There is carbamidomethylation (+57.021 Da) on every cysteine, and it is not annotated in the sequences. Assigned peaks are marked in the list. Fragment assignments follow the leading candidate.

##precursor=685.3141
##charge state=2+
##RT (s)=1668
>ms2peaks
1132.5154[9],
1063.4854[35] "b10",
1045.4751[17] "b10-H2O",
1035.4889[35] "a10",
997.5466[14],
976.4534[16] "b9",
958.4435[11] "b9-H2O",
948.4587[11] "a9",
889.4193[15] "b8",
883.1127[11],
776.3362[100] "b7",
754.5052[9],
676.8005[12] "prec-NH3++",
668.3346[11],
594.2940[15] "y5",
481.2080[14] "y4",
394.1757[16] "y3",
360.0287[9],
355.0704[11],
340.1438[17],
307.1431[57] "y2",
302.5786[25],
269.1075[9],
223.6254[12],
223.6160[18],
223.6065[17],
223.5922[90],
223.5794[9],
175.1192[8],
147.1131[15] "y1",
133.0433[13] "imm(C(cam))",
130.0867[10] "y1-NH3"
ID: RCGVTSDLSSCK 0.90
Modifications: only the fixed ones; Chemical formula: C52H92N18O21S2; Mass error: +0.8 ppm; Cleavages seen: 5 of 11; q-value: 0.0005; Protein match: Bifunctional inhibitor/plant lipid transfer protein/seed storage helical domain-containing protein (KK1_002650, A0A151SNT2)

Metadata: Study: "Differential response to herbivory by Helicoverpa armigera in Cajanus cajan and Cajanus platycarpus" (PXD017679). This sample is of Cajanus cajan origin. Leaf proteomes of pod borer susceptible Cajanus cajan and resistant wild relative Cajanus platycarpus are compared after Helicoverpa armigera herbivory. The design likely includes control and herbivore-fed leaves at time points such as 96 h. Sample conditions: material: leaf. enzyme=trypsin. MS used: Q Exactive HF.